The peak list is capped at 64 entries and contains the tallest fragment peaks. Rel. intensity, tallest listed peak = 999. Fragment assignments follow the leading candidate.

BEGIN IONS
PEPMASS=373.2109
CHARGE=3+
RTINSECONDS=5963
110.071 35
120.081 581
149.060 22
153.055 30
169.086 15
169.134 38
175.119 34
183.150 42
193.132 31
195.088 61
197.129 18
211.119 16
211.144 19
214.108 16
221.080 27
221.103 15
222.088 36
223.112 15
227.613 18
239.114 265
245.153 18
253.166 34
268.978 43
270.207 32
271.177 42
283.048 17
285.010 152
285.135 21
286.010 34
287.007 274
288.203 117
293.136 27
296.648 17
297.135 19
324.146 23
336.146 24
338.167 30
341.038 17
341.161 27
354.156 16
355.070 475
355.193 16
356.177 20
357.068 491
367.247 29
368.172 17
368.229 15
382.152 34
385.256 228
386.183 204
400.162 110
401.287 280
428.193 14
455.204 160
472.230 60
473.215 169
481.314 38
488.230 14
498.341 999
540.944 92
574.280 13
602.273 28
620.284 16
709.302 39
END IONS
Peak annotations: 288.203 [y2], 401.287 [y3], 498.341 [y4], 239.114 [b2], 386.183 [b3], 473.215 [b4], 620.284 [b5], 271.177 [y2-NH3], 481.314 [y4-NH3], 221.103 [b2-H2O], 368.172 [b3-H2O], 455.204 [b4-H2O], 602.273 [b5-H2O], 211.119 [a2], 183.150 [internal-PL-CO], 211.144 [internal-PL], 285.135 [internal-HF], 367.247 [internal-PLR], 110.071 [imm. H], 120.081 [imm. F]
Possible peptides:
#1 THFSFPLRL (confidence 0.99)
Molecular formula: C54H80N14O12
Monoisotopic mass: 1116.6080 Da
Precursor mass error: +2.6 ppm
Organism: Homo sapiens
Neutral mass: 1116.611 Da

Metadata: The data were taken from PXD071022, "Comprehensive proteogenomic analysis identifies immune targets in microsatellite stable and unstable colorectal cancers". Source organism: Homo sapiens. Sample conditions: material: primary tumor tissue (colon); clinical group: colorectal adenocarcinoma; extract: HLA class I peptides (W6/32 immunoprecipitation). Peptides analyzed as is, no protease digest. MS instrument: Orbitrap Ascend.